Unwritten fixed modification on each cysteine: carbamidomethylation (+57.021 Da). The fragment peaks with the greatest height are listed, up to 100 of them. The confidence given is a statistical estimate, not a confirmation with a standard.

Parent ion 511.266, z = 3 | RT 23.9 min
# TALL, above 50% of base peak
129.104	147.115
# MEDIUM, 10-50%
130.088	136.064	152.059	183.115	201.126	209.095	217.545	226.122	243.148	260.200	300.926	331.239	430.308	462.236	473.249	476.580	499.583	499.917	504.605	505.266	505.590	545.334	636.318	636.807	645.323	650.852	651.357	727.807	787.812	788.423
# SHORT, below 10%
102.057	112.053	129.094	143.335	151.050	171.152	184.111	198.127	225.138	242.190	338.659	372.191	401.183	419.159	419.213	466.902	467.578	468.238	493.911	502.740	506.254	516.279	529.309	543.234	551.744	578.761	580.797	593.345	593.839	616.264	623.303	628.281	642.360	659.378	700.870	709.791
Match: NKEEDKENDVAIK (high, 99%)
Modifications: none | Calculated monoisotopic mass: 1530.7526 Da | Explained intensity: 51% | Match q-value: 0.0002 | Measured neutral mass: 1530.776 Da | Order not fixed by the main ion series: none
Peak identities: 102.057 is immonium E | 129.104 is y1-H2O | 130.088 is y1-NH3 | 147.115 is y1 | 225.138 is b2-H2O | 226.122 is b2-NH3 | 242.190 is y2-H2O | 243.148 is b2 | 260.200 is y2 | 331.239 is y3 | 372.191 is b3 | 430.308 is y4 | 473.249 is y12 3+ | 505.266 is prec-H2O 3+ | 505.590 is prec-NH3 3+ | 516.279 is y9 2+ | 543.234 is b9-NH3 2+ | 545.334 is y5 | 551.744 is b9 2+ | 580.797 is y10 2+ | 616.264 is b5 | 628.281 is b11-NH3 2+ | 636.318 is y11-H2O 2+ | 636.807 is y11-NH3 2+ | 642.360 is y6-NH3 | 645.323 is y11 2+ | 659.378 is y6 | 788.423 is y7

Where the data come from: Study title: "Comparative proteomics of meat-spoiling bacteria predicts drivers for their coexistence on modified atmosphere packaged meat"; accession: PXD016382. Recorded for this sample: material: bacterial cells; medium: meat simulation medium; time: exponential growth phase. Protease used: trypsin. Mass spectrometer Q Exactive HF-X, fragmentation HCD.